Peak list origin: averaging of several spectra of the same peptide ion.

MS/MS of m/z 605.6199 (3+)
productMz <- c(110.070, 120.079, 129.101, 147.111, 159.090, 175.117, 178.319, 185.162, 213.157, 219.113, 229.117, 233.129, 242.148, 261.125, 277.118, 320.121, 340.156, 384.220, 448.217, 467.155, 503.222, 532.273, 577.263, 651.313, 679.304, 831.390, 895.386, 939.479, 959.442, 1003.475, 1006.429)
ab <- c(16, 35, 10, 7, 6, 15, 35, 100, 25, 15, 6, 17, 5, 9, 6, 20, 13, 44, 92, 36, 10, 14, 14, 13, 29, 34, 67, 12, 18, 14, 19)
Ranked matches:
  VIN(deam)GFM(ox)IQGGGFEPGM(ox)K, probability 0.90
PTMs: deamidation on N3, oxidation on M6 and oxidation on M16; Explained intensity: 83%; Bonds covered: 7 of 16; Protein's organism: Escherichia coli; Order taken from the database: V1-I2, N3-F5, I7-Q8, G9-F12, P14-M16
Fragment matches: {"185.16": "a2", "448.22": "y4", "895.39": "y9", "384.22": "y4-CH4SO", "467.16": "int(N(deam)GFM(ox))", "120.08": "imm F", "831.39": "y9-CH4SO", "679.30": "b6", "213.16": "b2", "320.12": "int(N(deam)GF)", "1006.43": "y10-NH3", "959.44": "y10-CH4SO", "233.13": "int(M(ox)I-CO)", "532.27": "b5", "577.26": "y5", "651.31": "a6", "503.22": "y10-H2O++", "129.10": "y1-H2O", "261.13": "int(M(ox)I)", "147.11": "y1", "229.12": "int(IN(deam))", "277.12": "y2-NH3", "242.15": "int(IQ)"}

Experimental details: Source species: Escherichia coli. MS/MS fragmentation: HCD.